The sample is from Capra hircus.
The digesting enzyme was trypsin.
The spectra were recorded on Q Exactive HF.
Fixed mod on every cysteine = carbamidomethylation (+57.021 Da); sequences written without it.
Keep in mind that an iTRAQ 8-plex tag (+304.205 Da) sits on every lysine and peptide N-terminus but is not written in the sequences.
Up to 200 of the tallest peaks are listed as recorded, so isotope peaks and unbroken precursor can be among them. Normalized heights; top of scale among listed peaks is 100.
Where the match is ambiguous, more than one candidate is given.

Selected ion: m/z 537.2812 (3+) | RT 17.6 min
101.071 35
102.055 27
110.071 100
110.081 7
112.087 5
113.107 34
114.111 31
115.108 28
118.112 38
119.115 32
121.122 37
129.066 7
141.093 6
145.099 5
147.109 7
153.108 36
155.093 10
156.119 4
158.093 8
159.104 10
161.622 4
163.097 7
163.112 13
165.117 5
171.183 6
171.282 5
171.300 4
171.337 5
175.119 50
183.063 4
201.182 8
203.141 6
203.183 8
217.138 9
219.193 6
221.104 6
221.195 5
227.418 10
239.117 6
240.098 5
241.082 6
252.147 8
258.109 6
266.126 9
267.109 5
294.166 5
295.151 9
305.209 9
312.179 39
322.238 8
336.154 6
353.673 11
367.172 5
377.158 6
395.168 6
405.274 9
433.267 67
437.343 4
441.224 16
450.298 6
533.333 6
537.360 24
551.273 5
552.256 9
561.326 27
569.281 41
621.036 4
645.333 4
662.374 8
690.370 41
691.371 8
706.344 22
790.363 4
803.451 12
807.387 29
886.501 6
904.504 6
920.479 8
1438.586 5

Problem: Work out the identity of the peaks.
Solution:
* 175.12 = y1
* 312.18 = y2
* 441.22 = y3
* 569.28 = y4
* 706.34 = y5
* 353.67 = y5++
* 807.39 = y6
* 920.48 = y7
* 433.27 = b1
* 561.33 = b2
* 690.37 = b3
* 803.45 = b4
* 904.50 = b5
* 158.09 = y1-NH3
* 294.17 = y2-H2O
* 295.15 = y2-NH3
* 551.27 = y4-H2O
* 552.26 = y4-NH3
* 790.36 = y6-NH3
* 886.50 = b5-H2O
* 405.27 = a1
* 533.33 = a2
* 662.37 = a3
* 221.10 = int. TH-H2O
* 239.12 = int. TH
* 240.10 = int. QE-H2O
* 258.11 = int. QE
* 266.13 = int. HQ
* 267.11 = int. EH
* 367.17 = int. THQ
* 377.16 = int. HQE-H2O
* 395.17 = int. HQE
* 101.07 = immonium Q
* 102.06 = immonium E
* 110.07 = immonium H
* 112.09 = immonium R-NH3
* 113.11 = reporter
* 114.11 = reporter
* 115.11 = reporter
* 118.11 = reporter
* 119.12 = reporter
* 121.12 = reporter
* 691.37 = b3 iso1

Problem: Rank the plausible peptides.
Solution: QQELTHQEHR, confident, 99%